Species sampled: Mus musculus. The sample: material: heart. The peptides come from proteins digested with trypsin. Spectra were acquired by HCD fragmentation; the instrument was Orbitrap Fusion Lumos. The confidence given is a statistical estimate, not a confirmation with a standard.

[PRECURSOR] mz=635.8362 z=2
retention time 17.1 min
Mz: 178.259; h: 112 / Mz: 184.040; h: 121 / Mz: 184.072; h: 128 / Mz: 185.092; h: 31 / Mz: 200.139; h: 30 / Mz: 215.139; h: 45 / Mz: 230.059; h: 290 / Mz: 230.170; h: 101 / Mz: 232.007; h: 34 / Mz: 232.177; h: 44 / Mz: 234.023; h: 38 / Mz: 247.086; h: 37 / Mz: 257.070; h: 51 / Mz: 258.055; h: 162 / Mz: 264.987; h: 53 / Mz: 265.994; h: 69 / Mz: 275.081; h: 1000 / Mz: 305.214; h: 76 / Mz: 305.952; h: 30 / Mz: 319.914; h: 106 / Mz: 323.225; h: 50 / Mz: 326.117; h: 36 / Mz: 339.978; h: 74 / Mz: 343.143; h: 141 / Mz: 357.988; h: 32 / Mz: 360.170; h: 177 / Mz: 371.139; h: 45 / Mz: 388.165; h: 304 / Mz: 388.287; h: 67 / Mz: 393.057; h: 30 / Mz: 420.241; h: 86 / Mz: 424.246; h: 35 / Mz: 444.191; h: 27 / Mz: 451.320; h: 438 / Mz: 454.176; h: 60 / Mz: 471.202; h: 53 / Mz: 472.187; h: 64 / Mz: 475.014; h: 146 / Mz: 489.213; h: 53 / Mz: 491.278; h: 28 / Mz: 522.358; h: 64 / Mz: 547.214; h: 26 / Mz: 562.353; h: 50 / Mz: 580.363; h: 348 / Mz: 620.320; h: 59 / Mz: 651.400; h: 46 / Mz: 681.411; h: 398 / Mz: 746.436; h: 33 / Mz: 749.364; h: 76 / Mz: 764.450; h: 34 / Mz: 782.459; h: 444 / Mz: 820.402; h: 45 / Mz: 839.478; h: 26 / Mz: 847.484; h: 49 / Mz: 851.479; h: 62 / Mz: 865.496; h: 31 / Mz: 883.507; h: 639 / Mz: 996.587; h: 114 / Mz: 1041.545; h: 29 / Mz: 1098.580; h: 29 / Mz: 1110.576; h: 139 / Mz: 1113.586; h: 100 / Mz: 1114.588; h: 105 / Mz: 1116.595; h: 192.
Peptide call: C(cam)NITTTEK(tmtpro)
Confidence: near certain
Not ruled out: none in contention
Formula: C46[13C]7H92N12[15N]2O19S; Precursor mass error: +1.5 ppm; Intensity explained: 60%; Cleavages seen: 6 of 7; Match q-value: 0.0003; Organism: Mus musculus; Observed mass: 1269.658 Da
What each peak is:
215.139 internal IT
247.086 a2
257.070 b2-18
258.055 b2-17
275.081 b2
305.214 whole tag
360.170 a3
371.139 b3-17
388.165 b3
451.320 y1
471.202 b4-18
472.187 b4-17
489.213 b4
562.353 y2-18
580.363 y2
681.411 y3
764.450 y4-18
782.459 y4
865.496 y5-18
883.507 y5
996.587 y6